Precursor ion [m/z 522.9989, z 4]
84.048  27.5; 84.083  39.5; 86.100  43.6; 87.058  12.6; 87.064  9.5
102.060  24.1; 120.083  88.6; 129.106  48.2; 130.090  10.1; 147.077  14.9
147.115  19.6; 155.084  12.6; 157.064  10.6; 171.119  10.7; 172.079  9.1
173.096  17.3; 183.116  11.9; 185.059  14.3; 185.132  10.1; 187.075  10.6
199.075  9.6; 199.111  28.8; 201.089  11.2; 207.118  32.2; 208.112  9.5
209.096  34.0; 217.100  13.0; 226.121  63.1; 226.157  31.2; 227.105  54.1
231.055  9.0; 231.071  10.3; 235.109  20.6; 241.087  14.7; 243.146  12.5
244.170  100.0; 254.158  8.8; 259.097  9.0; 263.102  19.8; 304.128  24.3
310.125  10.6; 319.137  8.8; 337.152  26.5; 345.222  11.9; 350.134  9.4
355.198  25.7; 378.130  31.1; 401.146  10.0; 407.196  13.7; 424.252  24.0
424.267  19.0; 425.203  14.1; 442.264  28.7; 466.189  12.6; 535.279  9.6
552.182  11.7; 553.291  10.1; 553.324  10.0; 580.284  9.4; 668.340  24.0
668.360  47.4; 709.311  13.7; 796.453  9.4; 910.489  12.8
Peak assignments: 147.115 y1; 244.170 y2; 442.264 y4; 668.360 y6; 796.453 y7; 910.489 y8; 424.252 y4-H2O; 553.291 y5-H2O; 668.340 y12-NH3++; 157.064 b2-H2O; 304.128 b3-H2O; 147.077 a2; 350.134 int SFD; 355.198 int KPE; 378.130 int FDD; 425.203 int PEPT; 120.083 Imm-F
Best match: SSFDDANLAEENKPEPTPK
Confidence in the match: highly likely, 90%
Runners-up: none in contention
PTMs: none | Formula: C89H137N23O35 | Mass error: +0.8 ppm | Bonds covered: 6 of 18 | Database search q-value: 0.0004 | Source protein: Sialidase (F7218_04965, A0A7K1P0K0) | Protein positions: 192-210 | Measured neutral mass: 2087.966 Da | Residues whose order the peaks leave open: S1-E11, P14-E15, P16-T17

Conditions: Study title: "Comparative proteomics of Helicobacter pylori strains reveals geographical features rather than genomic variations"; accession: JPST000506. The sample: organism: Helicobacter pylori. The proteins were cleaved with trypsin.